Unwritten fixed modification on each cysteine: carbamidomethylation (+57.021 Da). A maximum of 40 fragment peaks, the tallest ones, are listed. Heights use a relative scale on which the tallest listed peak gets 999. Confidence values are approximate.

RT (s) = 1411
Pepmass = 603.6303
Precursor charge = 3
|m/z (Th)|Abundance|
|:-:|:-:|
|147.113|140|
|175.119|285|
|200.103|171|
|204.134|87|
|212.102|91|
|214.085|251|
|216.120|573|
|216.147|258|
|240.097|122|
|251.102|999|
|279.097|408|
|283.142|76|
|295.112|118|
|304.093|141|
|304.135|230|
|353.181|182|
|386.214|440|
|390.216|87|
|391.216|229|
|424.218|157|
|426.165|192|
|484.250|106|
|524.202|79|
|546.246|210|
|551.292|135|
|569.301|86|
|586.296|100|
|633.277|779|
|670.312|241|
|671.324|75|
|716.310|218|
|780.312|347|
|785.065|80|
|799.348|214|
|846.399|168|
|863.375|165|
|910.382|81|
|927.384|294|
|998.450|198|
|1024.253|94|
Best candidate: QQLAQLEAQEGEAHEK
Posterior probability: 90%
Alternatives: none
Mods: none; Theoretical neutral mass: 1807.8701 Da; Precursor mass error: -0.5 ppm; Explained intensity: 19%; Cleavages seen: 6 of 15
Marked peaks: 147.11 is y1; 240.10 is b2-NH3; 353.18 is b3-NH3; 424.22 is b4-NH3; 484.25 is y4; 551.29 is b5-H2O; 569.30 is b5; 670.31 is y6; 799.35 is y7; 910.38 is y8-NH3; 998.45 is y9
Likely interfering peptide: DYFM[+15.9949]SCPNR [z=2] - 175.12 is y1; 279.10 is b2; 386.21 is y3; 426.17 is b3; 546.25 is y4; 633.28 is y5; 780.31 is y6

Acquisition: The sample analysed here came from Bos taurus. Frozen pituitary tissue was bead-homogenised and the protein extracted, then digested with the PreOmics iST kit. Label-free LC-MS/MS used an M-Class UPLC coupled to a Q Exactive HF-X in random order. Proteins were quantified with MaxQuant. Recorded for this sample: material: anterior pituitary; treatment: high plane of nutrition; time: 21 weeks of age. Proteins were cut into peptides with trypsin. Fragmentation technique: HCD.